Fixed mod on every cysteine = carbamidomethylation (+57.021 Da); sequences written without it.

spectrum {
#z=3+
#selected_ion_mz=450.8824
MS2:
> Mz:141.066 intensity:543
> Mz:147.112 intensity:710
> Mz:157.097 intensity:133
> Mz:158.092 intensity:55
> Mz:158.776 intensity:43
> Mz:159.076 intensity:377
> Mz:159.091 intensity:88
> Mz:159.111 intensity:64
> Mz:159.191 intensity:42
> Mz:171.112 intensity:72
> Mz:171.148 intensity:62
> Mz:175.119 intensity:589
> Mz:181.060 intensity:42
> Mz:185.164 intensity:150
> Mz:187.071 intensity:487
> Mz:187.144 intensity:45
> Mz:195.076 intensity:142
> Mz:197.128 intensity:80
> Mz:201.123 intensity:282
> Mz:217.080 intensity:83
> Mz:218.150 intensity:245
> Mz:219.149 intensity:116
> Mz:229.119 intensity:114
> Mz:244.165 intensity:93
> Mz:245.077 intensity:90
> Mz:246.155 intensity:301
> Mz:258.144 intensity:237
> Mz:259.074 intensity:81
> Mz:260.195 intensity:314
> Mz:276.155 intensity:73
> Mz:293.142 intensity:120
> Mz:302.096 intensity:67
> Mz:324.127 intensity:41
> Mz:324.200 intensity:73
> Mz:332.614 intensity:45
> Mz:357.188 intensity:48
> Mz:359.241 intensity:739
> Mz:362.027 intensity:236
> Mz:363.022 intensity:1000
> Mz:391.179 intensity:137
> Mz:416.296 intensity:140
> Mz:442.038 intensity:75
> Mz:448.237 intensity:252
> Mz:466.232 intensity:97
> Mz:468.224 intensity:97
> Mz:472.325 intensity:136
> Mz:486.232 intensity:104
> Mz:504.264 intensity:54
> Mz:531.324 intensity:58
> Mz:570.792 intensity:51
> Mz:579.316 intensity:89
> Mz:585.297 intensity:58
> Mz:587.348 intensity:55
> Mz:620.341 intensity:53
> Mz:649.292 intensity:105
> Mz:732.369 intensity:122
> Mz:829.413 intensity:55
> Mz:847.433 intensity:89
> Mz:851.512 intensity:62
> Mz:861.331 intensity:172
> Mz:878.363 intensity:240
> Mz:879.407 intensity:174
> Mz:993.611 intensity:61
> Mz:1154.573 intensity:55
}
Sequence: ADEGVFFHTEAK (99%)
Mods: none | Molecular formula: C61H87N15O20 | Calculated monoisotopic mass: 1349.6252 Da | Bonds covered: 6 of 11 | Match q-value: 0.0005 | Observed mass: 1349.625 Da
Ions assigned:
m/z 147.112: y1
m/z 187.071: b2
m/z 159.076: a2
m/z 201.123: y2-NH3
m/z 448.237: y4
m/z 218.150: y2
m/z 732.369: y6
m/z 302.096: internal DEG
m/z 585.297: y5

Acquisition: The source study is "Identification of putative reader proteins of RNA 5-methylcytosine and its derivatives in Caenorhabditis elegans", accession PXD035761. This one is from Caenorhabditis elegans. Sample conditions: material: whole worm lysate, RNA bait pulldown; time: gravid adult; medium: NGM plates with E. coli HB101. The protein sample was treated with trypsin for digestion. The measurements were made on Q Exactive. Charge deconvolution was applied to those fragments whose charge was readable.